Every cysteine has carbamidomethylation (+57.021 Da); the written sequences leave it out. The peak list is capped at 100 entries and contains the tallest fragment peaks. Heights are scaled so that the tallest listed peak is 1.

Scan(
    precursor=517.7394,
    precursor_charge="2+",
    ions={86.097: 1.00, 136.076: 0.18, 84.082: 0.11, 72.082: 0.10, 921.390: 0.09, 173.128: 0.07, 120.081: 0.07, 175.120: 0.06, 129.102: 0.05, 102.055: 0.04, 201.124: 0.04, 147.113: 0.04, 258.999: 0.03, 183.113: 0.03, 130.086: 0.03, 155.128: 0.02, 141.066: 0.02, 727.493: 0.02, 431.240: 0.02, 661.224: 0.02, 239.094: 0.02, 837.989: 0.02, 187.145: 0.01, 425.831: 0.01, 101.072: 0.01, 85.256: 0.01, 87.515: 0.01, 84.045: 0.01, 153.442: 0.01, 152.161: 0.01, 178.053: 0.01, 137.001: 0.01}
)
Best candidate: ISENCFEK[+8.0142]
Estimated probability: 30%
Also possible: n/a
Peak identities: E-H2O immonium 84.045, L/I immonium 86.097, E immonium 102.055, F immonium 120.081, y(1) 155.128, a(2) 173.128, b(2)-H2O 183.113, b(2) 201.124, y(3) 431.240, y(7) 921.390

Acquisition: The peptides come from proteins digested with trypsin. Acquisition was done on Q Exactive Plus. These are deconvoluted peaks, so an ion of higher charge, the precursor included, can appear at its 1+ m/z.